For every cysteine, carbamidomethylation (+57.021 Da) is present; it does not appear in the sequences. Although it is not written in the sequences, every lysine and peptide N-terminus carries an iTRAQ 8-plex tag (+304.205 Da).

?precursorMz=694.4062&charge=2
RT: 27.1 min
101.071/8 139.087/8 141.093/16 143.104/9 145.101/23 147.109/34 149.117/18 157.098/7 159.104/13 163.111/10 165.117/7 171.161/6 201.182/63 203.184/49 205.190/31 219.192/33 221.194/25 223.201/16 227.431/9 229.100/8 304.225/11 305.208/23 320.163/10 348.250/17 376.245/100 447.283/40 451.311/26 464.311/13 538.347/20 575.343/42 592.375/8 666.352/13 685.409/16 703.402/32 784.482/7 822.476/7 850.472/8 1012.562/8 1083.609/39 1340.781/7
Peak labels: 101.071 [Q immonium] | 305.208 [intact tag] | 348.250 [a1] | 376.245 [b1] | 447.283 [b2] | 451.311 [y1] | 538.347 [y2] | 575.343 [b3] | 685.409 [y3] | 703.402 [b4] | 822.476 [a5] | 850.472 [b5] | 1012.562 [y6]
Leading candidate: AAQQFSK - very strong, 99%
Precursor error: -7.4 ppm | Measured neutral mass: 1386.798 Da

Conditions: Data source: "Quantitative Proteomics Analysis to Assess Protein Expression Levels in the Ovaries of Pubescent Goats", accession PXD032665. organism=Capra hircus. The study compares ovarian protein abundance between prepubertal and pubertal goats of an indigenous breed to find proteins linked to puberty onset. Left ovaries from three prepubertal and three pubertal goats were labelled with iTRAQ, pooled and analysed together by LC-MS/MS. Recorded for this sample: strain: Anhui white goat; material: ovary; itraq mix: prepubertal and pubertal ovaries. Protein digestion was performed with trypsin. The instrument was Q Exactive HF.